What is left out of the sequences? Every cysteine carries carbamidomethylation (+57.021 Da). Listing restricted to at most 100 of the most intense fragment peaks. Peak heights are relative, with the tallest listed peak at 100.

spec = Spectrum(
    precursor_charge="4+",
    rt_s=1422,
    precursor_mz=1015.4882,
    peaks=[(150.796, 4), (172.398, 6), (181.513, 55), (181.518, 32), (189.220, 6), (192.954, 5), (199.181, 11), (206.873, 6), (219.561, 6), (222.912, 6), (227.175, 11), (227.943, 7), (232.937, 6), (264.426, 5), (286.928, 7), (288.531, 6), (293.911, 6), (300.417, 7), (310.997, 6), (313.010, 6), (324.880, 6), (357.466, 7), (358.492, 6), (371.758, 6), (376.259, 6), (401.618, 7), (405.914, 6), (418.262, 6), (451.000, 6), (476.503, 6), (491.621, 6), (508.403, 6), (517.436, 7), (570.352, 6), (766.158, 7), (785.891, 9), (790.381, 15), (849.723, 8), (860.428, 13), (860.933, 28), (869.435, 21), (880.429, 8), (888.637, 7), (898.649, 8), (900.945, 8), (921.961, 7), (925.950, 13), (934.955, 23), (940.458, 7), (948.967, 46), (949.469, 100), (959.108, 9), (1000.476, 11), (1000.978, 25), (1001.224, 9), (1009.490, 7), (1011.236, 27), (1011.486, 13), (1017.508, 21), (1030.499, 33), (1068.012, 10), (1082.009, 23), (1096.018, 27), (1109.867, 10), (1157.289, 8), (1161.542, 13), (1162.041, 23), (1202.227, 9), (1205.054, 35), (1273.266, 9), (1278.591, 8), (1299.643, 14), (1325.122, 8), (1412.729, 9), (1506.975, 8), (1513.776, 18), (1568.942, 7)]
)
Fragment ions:
199.181  a2
227.175  b2
570.352  b5
785.891  y18++
790.381  y10
860.428  b15-H2O++
869.435  b15++
925.950  b16-H2O++
934.955  b16++
940.458  y22-NH3++
948.967  y22++
949.469  y22++ iso1
959.108  y30+++
1000.476  b17++
1000.978  b17++ iso1
1011.236  precursor-NH3++++
1011.486  precursor-NH3++++ iso1
1017.508  y13
1030.499  y23++
1082.009  b18++
1096.018  y24++
1161.542  y25++
1162.041  y25++ iso1
1205.054  y26++
1299.643  b11
1412.729  b12
1513.776  b13
Match: IIETIIDRDDDLTHSMMYPTGAGRQPDGAVGAGGGTGASR
Match confidence: 90%
Close rivals: none close
Theoretical neutral mass: 4057.9222 Da; Precursor error: +0.4 ppm; Bonds covered: 14 of 39; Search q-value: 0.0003; Source protein: Ion transport domain-containing protein (CHLRE_06g278226v5, A0A2K3DP89)

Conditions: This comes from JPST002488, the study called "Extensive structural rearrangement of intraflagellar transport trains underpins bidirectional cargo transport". The sample analysed here came from Chlamydomonas reinhardtii. The study determines the structure of retrograde intraflagellar transport trains in Chlamydomonas cilia using cryo-electron tomography and in situ cross-linking mass spectrometry. Cilia from a temperature-sensitive dynein-2 mutant, shifted to the restrictive temperature to enrich retrograde trains, were cross-linked with DSSO during deciliation. Size-exclusion fractions of the digest were analysed by LC-MS in two independent preparations. Sample details: strain: CC-4422 (dhc1b-3, mt+); genotype: dhc1b-3 temperature-sensitive dynein-2 heavy chain mutant; material: cilia; treatment: 34 °C for 10 hours, in situ DSSO cross-linking; medium: Tris-acetate-phosphate (TAP); extract: DSSO cross-linked peptides, size exclusion chromatography fraction; fraction: SEC B2. Proteolysis: trypsin. Instrument used: Orbitrap Eclipse.